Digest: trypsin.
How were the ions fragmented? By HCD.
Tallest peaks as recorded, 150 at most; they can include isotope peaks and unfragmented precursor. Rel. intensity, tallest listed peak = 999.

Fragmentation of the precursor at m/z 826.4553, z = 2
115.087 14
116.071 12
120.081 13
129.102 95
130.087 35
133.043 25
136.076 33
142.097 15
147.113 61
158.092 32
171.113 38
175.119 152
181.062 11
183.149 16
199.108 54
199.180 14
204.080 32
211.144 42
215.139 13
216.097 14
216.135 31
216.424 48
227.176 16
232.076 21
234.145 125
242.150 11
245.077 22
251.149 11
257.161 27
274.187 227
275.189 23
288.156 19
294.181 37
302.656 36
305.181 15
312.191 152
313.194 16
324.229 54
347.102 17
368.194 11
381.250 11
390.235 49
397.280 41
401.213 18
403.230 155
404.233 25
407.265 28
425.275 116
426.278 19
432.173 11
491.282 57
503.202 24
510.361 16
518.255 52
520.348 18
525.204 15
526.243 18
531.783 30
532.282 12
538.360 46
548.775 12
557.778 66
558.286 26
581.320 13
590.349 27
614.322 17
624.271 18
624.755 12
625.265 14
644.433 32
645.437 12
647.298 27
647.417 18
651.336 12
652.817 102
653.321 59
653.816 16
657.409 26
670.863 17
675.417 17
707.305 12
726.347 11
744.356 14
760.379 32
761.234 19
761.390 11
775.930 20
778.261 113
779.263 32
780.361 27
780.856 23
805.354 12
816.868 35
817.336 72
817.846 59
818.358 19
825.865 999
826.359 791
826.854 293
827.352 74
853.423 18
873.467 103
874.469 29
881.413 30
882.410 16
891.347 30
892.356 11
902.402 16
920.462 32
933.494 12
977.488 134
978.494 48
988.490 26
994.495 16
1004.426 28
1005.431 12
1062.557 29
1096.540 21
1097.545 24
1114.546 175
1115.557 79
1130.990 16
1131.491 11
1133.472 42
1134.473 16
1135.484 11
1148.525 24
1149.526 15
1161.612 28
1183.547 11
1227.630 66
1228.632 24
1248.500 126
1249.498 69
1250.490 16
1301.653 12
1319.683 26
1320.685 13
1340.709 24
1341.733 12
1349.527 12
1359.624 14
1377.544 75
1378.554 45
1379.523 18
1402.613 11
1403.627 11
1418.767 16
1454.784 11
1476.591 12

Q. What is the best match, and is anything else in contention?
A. TPLLIHGSNEVTGVSK
Estimated probability: 99%

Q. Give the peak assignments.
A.
m/z 129.102: y_1-H2O
m/z 130.087: y_1-NH3
m/z 147.113: y_1
m/z 171.113: a_2
m/z 199.108: b_2
m/z 216.135: y_2-H2O
m/z 234.145: y_2
m/z 294.181: b_3-H2O
m/z 312.191: b_3
m/z 313.194: b_3 iso1
m/z 324.229: internal PLL
m/z 390.235: y_4
m/z 397.280: a_4
m/z 407.265: b_4-H2O
m/z 425.275: b_4
m/z 426.278: b_4 iso1
m/z 491.282: y_5
m/z 510.361: a_5
m/z 520.348: b_5-H2O
m/z 531.783: b_10++
m/z 532.282: b_10++ iso1
m/z 538.360: b_5
m/z 548.775: y_11-H2O++
m/z 557.778: y_11++
m/z 581.320: b_11++
m/z 590.349: y_6
m/z 614.322: y_12++
m/z 657.409: b_6-H2O
m/z 670.863: y_13++
m/z 675.417: b_6
m/z 775.930: y_15++
m/z 920.462: y_9
m/z 977.488: y_10
m/z 978.494: y_10 iso1
m/z 1062.557: b_10
m/z 1096.540: y_11-H2O
m/z 1097.545: y_11-H2O iso1
m/z 1114.546: y_11
m/z 1115.557: y_11 iso1
m/z 1227.630: y_12
m/z 1228.632: y_12 iso1
m/z 1319.683: b_13
m/z 1320.685: b_13 iso1
m/z 1340.709: y_13
m/z 1418.767: b_14

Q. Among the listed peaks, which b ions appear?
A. b2, b3, b4, b5, b6, b10, b11, b13 and b14.

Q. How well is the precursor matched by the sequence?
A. The calculated m/z comes out at 826.4543, for an error of +1.2 ppm.

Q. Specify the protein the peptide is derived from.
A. Metaxin 1 (EmuJ_000092500, A0A087VYH0), residues 49 to 64.